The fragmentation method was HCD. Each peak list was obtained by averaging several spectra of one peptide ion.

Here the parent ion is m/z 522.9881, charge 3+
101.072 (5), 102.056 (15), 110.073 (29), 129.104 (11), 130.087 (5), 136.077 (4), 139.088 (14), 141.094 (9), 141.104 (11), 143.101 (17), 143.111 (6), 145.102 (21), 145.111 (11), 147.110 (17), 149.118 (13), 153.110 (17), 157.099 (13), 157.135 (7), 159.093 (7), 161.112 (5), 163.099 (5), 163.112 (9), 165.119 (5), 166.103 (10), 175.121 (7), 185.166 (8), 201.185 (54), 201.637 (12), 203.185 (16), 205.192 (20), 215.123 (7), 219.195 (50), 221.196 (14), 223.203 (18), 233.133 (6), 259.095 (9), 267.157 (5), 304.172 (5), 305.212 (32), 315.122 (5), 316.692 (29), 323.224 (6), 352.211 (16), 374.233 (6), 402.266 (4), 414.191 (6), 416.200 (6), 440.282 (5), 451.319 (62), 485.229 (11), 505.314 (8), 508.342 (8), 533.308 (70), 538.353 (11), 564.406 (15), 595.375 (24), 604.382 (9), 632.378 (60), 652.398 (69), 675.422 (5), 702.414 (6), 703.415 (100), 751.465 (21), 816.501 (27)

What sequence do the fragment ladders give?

The precursor appears at m/z 522.9881 with charge 3+; its neutral mass is 1565.942 Da.

Start at 19.018 (water plus a proton) and follow the y series from the C-terminus:
y1 451.319: +432.301 = K(+304.21)
y2 538.353: +87.034 = S
y3 595.375: +57.022 = G
y4 652.398: +57.023 = G
y5 751.465: +99.067 = V
Delta mass, final y ion to intact peptide (MH+): 815.48 = residues left unassigned

From the N-terminus, the b series, with one proton (1.007) as its origin:
b1 402.266: +401.259 = P with the terminal +304.21
b2 533.308: +131.042 = M
b3 632.378: +99.070 = V
b4 703.415: +71.037 = A
b5 816.501: +113.086 = L/I

The peptide [iTRAQ8plex]-PMVAIVGGSK[iTRAQ8plex] is the match, with a theoretical mass of 1565.942 Da. The masses do not tell L from I, so that choice is not read from the ladders.

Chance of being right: 0.99
Peaks accounted for: 129.104 int. VG-CO, 157.099 int. VG, 305.212 cleaved tag, 402.266 b1+, 451.319 y1+, 505.314 a2+, 533.308 b2+, 538.353 y2+, 595.375 y3+, 604.382 a3+, 632.378 b3+, 652.398 y4+, 675.422 a4+, 703.415 b4+, 751.465 y5+, 816.501 b5+